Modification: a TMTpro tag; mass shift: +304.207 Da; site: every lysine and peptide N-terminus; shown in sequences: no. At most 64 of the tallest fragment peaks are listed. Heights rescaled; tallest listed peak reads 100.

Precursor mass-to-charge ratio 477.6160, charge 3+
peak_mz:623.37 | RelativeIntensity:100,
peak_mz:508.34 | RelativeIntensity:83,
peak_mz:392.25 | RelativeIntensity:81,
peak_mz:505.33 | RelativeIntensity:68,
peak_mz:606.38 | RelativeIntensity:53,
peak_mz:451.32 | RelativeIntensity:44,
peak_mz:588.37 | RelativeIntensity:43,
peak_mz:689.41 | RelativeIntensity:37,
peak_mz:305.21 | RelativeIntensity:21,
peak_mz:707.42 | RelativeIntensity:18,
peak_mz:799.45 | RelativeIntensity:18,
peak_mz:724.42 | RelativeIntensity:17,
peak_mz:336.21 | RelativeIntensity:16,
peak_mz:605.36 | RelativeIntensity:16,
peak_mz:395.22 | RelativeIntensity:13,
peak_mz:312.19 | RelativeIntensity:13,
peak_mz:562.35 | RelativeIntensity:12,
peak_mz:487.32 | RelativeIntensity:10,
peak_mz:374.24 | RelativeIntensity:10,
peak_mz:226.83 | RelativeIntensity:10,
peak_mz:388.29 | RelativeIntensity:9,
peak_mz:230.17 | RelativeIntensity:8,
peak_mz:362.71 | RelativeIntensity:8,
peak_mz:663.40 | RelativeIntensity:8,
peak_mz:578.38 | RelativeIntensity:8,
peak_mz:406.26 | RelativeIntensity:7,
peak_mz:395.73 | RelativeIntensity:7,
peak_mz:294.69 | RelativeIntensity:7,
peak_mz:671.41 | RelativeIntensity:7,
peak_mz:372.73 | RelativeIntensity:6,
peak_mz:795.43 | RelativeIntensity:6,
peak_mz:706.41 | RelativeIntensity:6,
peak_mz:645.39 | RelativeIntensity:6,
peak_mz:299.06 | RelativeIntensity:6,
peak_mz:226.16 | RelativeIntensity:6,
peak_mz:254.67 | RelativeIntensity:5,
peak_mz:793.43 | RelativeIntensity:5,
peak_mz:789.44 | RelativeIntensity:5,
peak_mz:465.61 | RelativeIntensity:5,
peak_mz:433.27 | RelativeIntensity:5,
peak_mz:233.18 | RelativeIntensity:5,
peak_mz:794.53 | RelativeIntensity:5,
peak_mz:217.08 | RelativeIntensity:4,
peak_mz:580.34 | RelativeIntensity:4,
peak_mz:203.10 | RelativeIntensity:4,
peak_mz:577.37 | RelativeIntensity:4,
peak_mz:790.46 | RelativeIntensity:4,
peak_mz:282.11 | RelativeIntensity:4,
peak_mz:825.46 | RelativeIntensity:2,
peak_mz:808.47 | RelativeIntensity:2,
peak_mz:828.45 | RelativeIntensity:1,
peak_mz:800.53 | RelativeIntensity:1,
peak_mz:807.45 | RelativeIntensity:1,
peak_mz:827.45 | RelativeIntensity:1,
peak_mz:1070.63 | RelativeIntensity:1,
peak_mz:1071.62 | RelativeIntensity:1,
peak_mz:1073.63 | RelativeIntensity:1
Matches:
  STLTDSAK	65%
  SLTTDSAK	25%
Neutral mass: 1429.826 Da
Ion assignments under the best match: 451.32: y1; 226.16: y1++; 724.42: y4; 362.71: y4++; 825.46: y5; 392.25: b1; 606.38: b3; 707.42: b4; 505.33: y2-NH3; 706.41: y4-H2O; 807.45: y5-H2O; 588.37: b3-H2O; 689.41: b4-H2O; 578.38: a3; 217.08: internal TD; 305.21: cleaved tag

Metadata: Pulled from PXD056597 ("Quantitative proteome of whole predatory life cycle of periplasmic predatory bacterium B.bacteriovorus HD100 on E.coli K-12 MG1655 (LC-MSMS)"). The biological material was derived from Bdellovibrio bacteriovorus HD100. The sample: strain: HD100 and K-12 MG1655; material: cell pellet; genotype: wild type; medium: Ca/HEPES buffer. Digestion: trypsin. Spectra from Orbitrap Fusion Lumos.